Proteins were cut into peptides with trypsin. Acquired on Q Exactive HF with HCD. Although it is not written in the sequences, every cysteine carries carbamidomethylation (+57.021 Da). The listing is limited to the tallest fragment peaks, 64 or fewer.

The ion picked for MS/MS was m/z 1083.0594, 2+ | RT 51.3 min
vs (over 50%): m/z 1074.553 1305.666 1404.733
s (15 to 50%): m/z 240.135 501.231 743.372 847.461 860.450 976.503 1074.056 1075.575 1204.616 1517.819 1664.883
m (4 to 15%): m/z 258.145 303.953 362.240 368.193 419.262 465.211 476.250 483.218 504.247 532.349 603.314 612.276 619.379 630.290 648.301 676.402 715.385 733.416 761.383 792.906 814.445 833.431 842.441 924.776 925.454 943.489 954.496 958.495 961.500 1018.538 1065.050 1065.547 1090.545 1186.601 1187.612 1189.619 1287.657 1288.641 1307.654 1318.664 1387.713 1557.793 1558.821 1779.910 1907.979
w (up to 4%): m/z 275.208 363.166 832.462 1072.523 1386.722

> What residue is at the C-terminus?
Lysine (K).

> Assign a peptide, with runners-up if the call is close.
1) EKGADFLVTEVENGGSLGSKK | near certain

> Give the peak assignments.
y2: 275.21
y3: 362.24
y4: 419.26
y5: 532.35
y6: 619.38
y7: 676.40
y8: 733.42
y9: 847.46
y10: 976.50
y11: 1075.58
y12: 1204.62
y13: 1305.67
y14: 1404.73
y15: 1517.82
y16: 1664.88
y17: 1779.91
y19: 1907.98
y19++: 954.50
y20++: 1018.54
b2: 258.15
b5: 501.23
b6: 648.30
b7: 761.38
b8: 860.45
b9: 961.50
b10: 1090.55
b11: 1189.62
b12: 1318.66
y10-H2O: 958.50
y12-H2O: 1186.60
y13-H2O: 1287.66
y13-NH3: 1288.64
y14-H2O: 1386.72
y14-NH3: 1387.71
b2-H2O: 240.14
b4-H2O: 368.19
b5-H2O: 483.22
b6-H2O: 630.29
b7-H2O: 743.37
b8-H2O: 842.44
b9-H2O: 943.49
b10-H2O: 1072.52
a8: 832.46
precursor-H2O++: 1074.06
precursor-NH3++: 1074.55
y12-H2O isotope: 1187.61